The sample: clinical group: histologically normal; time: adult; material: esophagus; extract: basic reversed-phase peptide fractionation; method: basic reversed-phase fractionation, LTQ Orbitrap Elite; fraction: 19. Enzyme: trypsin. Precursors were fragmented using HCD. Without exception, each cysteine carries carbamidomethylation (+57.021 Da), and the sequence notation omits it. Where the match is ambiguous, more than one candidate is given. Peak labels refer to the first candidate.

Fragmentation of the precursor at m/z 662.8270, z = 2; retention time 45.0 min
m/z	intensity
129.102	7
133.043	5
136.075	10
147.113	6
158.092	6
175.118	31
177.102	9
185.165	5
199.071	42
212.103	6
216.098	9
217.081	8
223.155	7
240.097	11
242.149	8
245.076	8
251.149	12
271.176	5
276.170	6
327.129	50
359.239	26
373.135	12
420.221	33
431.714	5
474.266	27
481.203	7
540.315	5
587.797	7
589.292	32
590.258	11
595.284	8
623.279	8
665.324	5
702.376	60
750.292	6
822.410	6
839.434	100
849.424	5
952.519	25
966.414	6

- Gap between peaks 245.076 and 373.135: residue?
  They sit 128.059 apart, and that matches glutamine (Q) (residue mass 128.059).

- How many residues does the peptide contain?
  Its length is 11 residues.

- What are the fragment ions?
  158.092 (y1-NH3) | 175.118 (y1) | 216.098 (int SQ) | 217.081 (a2) | 223.155 (int LH-CO) | 242.149 (int QL) | 245.076 (b2) | 251.149 (int LH) | 271.176 (y2-NH3) | 359.239 (y3) | 373.135 (b3) | 420.221 (y7²⁺) | 474.266 (y4) | 481.203 (int HLDD) | 589.292 (y5) | 595.284 (a5) | 623.279 (b5) | 702.376 (y6) | 822.410 (y7-NH3) | 839.434 (y7) | 952.519 (y8) | 966.414 (b8)

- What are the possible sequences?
  (+42.01)-DSQLHLDDALR
Assignment confidence: 99%

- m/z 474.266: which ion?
  m/z 474.266 is identified as y4, representing the last 4 residues (DALR), charge 1+.